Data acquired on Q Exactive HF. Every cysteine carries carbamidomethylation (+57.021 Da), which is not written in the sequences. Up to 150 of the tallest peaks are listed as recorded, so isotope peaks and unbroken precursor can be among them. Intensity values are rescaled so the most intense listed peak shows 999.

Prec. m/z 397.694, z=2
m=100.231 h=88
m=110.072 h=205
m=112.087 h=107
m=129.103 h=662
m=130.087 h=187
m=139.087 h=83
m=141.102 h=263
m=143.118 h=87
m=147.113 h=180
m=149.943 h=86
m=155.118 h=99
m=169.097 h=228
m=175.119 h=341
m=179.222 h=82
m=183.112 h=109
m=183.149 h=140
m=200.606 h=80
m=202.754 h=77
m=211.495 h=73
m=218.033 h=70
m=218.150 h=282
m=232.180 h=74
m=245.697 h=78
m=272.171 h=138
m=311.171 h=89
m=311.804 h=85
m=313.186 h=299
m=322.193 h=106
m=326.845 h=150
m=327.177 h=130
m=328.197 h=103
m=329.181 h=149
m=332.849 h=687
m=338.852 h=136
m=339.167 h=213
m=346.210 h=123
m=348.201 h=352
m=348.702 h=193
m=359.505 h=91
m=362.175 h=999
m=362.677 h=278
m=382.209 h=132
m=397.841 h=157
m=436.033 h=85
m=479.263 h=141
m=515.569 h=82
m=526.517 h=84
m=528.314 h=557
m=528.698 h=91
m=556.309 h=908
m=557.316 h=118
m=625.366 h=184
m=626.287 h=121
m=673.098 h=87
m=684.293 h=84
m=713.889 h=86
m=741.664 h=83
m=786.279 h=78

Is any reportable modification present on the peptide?
Yes, report phosphorylation on S3.

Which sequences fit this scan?
APS[Phospho]IQAK 0.85 or APS[Phospho]LQAK 0.15

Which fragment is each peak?
147.113 is y1, 218.150 is y2, 346.210 is y3, 626.287 is y5, 362.175 is y6²⁺, 169.097 is b2, 129.103 is y1-H2O, 130.087 is y1-NH3, 328.197 is y3-H2O, 329.181 is y3-NH3, 528.314 is y5-H3PO4, 625.366 is y6-H3PO4, 313.186 is y6-H3PO4²⁺, 479.263 is b5-H3PO4, 141.102 is a2, 362.677 is y6²⁺ M+1

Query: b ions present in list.
b2.

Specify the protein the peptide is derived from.
Protein FAM219B (FAM219B, Q5XKK7), residues 64 to 70 (not unique: other genes encoding it, 1).

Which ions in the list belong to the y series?
y1, y2, y3, y5 and y6.

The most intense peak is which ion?
The peak at m/z 362.175 comes from y6²⁺, that is, the last 6 residues (PSIQAK), charge 2+.